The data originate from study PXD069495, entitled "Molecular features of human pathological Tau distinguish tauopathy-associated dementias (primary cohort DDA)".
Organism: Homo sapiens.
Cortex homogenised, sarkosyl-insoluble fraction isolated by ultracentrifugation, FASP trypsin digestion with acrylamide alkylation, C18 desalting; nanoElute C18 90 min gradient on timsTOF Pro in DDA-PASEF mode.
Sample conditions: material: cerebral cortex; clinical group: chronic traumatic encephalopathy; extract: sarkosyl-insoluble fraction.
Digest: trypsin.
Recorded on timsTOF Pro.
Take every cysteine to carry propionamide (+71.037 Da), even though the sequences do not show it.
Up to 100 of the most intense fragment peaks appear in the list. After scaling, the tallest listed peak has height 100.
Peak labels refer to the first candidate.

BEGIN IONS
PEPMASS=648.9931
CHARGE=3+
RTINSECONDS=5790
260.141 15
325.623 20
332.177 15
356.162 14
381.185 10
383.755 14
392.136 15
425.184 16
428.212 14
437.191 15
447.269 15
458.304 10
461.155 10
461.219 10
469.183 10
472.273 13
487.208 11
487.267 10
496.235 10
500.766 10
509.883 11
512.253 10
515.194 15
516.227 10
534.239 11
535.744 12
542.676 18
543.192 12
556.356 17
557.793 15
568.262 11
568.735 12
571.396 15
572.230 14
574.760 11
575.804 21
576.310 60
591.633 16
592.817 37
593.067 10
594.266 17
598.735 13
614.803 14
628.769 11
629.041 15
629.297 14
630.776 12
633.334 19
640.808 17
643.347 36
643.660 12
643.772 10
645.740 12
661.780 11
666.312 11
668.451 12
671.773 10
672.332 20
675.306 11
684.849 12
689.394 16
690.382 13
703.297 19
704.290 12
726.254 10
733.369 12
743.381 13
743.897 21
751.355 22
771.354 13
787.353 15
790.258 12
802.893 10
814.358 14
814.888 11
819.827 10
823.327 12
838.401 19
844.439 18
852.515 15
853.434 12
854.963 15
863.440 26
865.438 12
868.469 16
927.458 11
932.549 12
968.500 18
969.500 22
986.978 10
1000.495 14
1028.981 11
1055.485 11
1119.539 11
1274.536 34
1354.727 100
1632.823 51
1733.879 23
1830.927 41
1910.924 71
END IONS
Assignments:
576.310  y6
689.394  y7
863.440  y8
1000.495  y9
592.817  y11²⁺
1354.727  y13
743.381  y14²⁺
1632.823  y15
1733.879  y16
1830.927  y17
487.267  y5-H2O
496.235  internal-ALHC
534.239  internal-PTFMG
Peptide: NPTFMGLALHCIASVGSR 99%
PTMs: only the fixed ones
Elemental formula: C84H137N25O24S2
Theoretical neutral mass: 1943.9710 Da
Cleavages seen: 10 of 17
From protein: AP-2 complex subunit alpha-2 (AP2A2, O94973)
Protein positions: 124-141
Species: Homo sapiens